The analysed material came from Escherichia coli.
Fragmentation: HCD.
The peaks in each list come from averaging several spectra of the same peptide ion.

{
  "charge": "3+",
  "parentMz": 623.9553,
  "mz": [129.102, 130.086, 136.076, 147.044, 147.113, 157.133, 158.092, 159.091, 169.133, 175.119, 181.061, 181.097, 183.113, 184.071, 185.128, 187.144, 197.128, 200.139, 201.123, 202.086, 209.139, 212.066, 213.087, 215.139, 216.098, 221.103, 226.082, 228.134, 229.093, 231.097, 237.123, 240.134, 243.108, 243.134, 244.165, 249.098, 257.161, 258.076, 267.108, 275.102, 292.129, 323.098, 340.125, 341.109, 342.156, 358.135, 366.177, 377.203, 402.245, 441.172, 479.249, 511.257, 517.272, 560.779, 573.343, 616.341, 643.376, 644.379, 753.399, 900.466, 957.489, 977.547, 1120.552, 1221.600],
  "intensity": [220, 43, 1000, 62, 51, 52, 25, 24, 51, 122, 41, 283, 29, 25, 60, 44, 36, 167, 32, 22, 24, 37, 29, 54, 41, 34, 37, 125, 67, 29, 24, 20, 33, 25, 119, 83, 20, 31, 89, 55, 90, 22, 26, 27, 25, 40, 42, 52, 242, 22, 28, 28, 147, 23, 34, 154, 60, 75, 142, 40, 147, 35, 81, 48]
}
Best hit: YQNNETYGFHVDGAVR
Certainty: 99%
Modified residues: none
Molecular formula: C82H116N24O27
Monoisotopic mass: 1868.8442 Da
Matched intensity: 56%
Cleavages seen: 10 of 15
Residues whose order the peaks leave open: Y1-Q2, N3-E5, G13-V15
Assigned peaks: 175.119 -> y1; 402.245 -> y4; 517.272 -> y5; 616.341 -> y6; 753.399 -> y7; 377.203 -> y7++; 900.466 -> y8; 957.489 -> y9; 479.249 -> y9++; 1120.552 -> y10; 560.779 -> y10++; 1221.600 -> y11; 292.129 -> b2; 158.092 -> y1-NH3; 257.161 -> y2-NH3; 275.102 -> b2-NH3; 213.087 -> internal-ET-H2O; 228.134 -> internal-GAV; 229.093 -> internal-NN; 231.097 -> internal-ET; 243.108 -> internal-QN; 340.125 -> internal-NNE-H2O; 342.156 -> internal-GFH; 358.135 -> internal-NNE; 136.076 -> Y immonium